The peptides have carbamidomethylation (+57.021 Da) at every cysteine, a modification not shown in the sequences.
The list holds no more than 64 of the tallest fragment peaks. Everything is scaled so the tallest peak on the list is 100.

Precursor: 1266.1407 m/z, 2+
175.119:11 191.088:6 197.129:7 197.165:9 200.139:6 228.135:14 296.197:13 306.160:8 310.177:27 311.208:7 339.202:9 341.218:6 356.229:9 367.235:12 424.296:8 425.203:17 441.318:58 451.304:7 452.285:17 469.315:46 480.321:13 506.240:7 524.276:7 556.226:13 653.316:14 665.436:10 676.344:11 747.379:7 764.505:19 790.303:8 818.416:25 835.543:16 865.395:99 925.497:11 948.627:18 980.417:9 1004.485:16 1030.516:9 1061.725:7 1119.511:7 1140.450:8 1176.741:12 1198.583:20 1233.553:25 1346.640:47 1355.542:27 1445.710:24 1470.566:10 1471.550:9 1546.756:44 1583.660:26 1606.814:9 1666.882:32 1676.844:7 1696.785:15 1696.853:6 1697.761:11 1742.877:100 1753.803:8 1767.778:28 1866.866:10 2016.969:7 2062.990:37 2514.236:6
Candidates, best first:
- KLNIPVVAILDTNCDPDEVDYK - very strong
PTMs: only the fixed ones | Elemental formula: C111H179N27O38S | Theoretical neutral mass: 2530.2625 Da | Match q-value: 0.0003 | From protein: Small ribosomal subunit protein uS2 (rpsB, A0ABY3Z2H7) | Position in protein: 179-200 | Taxon: Streptomyces rimosus | Order not shown by the fragments: K1-N3, P5-V6, T12-N13, P16-D17, Y21-K22
Ion assignments: 197.129 is internal-PV, 200.139 is internal-LN-CO, 228.135 is internal-LN, 296.197 is internal-PVV, 310.177 is y2, 339.202 is b3-NH3, 341.218 is internal-LNI, 356.229 is b3, 367.235 is internal-PVVA, 425.203 is y3, 441.318 is a4, 451.304 is b4-H2O, 452.285 is b4-NH3, 469.315 is b4, 480.321 is internal-PVVAI, 524.276 is y4, 556.226 is internal-PDEVD, 653.316 is y5, 665.436 is b6, 764.505 is b7, 835.543 is b8, 865.395 is y7, 948.627 is b9, 980.417 is y8, 1061.725 is b10, 1140.450 is y9, 1176.741 is b11, 1355.542 is y11, 1470.566 is y12, 1583.660 is y13, 1666.882 is b15, 1767.778 is y15, 1866.866 is y16, 2062.990 is y18

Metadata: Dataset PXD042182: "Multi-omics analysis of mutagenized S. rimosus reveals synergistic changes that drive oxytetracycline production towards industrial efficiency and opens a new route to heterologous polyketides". The analysed material came from Streptomyces rimosus subsp. rimosus. Experimental condition: material: cells. Enzyme: trypsin. Instrument of acquisition: Q Exactive HF. Fragment m/z values are singly charged equivalents where a charge could be assigned, and as recorded otherwise.